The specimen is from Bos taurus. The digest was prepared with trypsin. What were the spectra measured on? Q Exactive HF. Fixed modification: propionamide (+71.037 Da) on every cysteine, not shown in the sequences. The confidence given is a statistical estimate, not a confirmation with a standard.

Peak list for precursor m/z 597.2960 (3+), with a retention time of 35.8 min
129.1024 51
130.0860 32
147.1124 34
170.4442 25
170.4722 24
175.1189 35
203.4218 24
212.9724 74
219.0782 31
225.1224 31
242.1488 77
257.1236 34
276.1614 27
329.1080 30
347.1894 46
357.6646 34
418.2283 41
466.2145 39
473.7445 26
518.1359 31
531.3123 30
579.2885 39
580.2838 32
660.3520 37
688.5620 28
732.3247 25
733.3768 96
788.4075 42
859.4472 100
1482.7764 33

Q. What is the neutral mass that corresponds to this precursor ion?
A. The value is 1788.866 Da, the product of (m/z − 1.00728) and 3.

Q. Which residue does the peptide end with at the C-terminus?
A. K, lysine.

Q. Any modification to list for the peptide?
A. Affirmative: oxidation on M6.

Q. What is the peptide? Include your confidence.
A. LQQQSM[Oxidation]QAAQELAAEK
Probability correct: 99%

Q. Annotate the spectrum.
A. 147.1124 (y1), 347.1894 (y3), 418.2283 (y4), 531.3123 (y5), 660.3520 (y6), 788.4075 (y7), 859.4472 (y8), 242.1488 (b2), 732.3247 (b6), 129.1024 (y1-H2O), 130.0860 (y1-NH3), 225.1224 (b2-NH3), 257.1236 (QQ internal)

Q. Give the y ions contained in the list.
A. y1, y3, y4, y5, y6, y7 and y8.

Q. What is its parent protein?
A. Early endosome antigen 1 (EEA1, A0AAA9T7M1), residues 1051 to 1066.

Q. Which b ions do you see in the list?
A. b2 and b6.

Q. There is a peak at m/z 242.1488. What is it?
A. The signal at m/z 242.1488 corresponds to b2, namely the first 2 residues (LQ), charge 1+.